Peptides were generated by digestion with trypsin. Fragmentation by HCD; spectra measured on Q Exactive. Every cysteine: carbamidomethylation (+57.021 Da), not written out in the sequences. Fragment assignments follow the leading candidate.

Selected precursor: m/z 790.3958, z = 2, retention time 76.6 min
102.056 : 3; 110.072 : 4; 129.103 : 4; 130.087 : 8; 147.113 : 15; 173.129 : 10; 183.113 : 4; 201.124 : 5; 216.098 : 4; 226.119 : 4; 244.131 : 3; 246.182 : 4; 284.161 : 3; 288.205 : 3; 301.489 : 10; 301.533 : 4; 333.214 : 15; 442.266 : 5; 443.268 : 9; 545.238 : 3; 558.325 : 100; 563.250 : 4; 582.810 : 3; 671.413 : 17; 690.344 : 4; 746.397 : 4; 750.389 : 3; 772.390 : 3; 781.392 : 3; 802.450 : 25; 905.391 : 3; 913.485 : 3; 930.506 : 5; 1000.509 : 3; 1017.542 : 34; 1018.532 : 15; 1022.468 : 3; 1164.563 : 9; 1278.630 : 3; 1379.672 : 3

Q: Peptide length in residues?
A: The peptide has 14 residues.

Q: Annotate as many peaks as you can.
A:
147.113: y1
246.182: y2
558.325: y5
671.413: y6
802.450: y7
930.506: y8
1017.542: y9
1164.563: y10
1278.630: y11
1379.672: y12
690.344: y12²⁺
201.124: b2
563.250: b5
1022.468: b9
129.103: y1-H2O
130.087: y1-NH3
913.485: y8-NH3
1000.509: y9-NH3
183.113: b2-H2O
284.161: b3-H2O
545.238: b5-H2O
173.129: a2
781.392: prec-H2O²⁺
216.098: int(TN)

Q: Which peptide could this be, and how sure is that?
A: VTTNM[Oxidation]SQMLP[Oxidation]QAVK (confidence 98%)